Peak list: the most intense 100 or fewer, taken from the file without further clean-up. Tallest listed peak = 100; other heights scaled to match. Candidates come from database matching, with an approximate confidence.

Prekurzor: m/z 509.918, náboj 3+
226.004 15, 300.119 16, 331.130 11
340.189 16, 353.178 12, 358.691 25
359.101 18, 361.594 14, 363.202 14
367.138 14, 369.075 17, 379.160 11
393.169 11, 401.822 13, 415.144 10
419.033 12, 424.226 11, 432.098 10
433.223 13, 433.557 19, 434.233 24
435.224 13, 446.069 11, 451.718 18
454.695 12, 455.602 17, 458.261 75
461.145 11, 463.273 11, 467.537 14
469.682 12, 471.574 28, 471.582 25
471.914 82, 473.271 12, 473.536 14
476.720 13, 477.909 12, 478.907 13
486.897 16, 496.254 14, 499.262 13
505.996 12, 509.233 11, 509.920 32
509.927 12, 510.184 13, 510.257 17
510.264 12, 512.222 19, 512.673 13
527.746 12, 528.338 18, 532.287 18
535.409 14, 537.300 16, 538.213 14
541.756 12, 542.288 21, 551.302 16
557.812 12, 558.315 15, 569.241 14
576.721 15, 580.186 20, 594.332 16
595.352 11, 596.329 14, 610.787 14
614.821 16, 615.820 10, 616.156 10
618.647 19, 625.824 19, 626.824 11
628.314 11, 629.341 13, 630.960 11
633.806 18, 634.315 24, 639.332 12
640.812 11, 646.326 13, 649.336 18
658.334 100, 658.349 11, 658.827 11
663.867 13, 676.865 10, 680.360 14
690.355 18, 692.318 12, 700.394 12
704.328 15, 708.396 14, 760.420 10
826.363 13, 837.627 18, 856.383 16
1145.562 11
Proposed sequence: DPSDYNKIHPVDK - 0.98
Monoisotopic mass: 1526.7365 Da
Share of listed intensity explained: 21%
Bond coverage: 7 of 12
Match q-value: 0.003
Precursor neutral mass: 1526.732 Da
Assigned peaks: 458.261: y4, 708.396: y6 +IH, 614.821: y10²⁺, 658.334: y11²⁺ +S, 471.574: y12³⁺ +P, 300.119: b3 +DPS, 415.144: b4 +D, 633.806: b11²⁺, 649.336: y11-H2O²⁺, 509.920: precursor³⁺, 510.257: precursor³⁺+i

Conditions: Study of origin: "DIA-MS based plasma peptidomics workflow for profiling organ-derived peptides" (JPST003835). Origin (species): Mus musculus. Sample details: material: pancreas; extract: endogenous peptide extract. No protease step here; the peptides were measured undigested. Instrument of acquisition: timsTOF HT.